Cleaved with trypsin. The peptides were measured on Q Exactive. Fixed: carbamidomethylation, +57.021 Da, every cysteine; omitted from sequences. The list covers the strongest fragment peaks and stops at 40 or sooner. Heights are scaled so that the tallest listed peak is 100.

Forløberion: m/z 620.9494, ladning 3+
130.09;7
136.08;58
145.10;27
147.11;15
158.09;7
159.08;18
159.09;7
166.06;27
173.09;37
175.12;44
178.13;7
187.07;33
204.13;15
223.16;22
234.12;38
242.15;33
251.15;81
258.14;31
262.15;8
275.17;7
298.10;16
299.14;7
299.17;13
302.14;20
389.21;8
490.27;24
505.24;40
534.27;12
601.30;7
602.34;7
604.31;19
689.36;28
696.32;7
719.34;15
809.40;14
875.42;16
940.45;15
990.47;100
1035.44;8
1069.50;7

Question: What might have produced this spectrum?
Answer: TGVIYYENDSDVNESR
Confidence in the match: firm
Lower-ranked matches: n/a

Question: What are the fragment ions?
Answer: 136.08 (immonium Y), 158.09 (y1-NH3), 159.08 (b2), 175.12 (y1), 258.14 (b3), 262.15 (y2), 302.14 (internal SDV), 505.24 (y4), 604.31 (y5), 719.34 (y6), 940.45 (b8), 1035.44 (y9)
Apparently also in the isolation window: LQWDQGEEGEAQTNAGK (3+), giving 147.11 (y1), 204.13 (y2), 242.15 (b2), 275.17 (y3), 389.21 (y4), 490.27 (y5), 689.36 (y7), 875.42 (y9)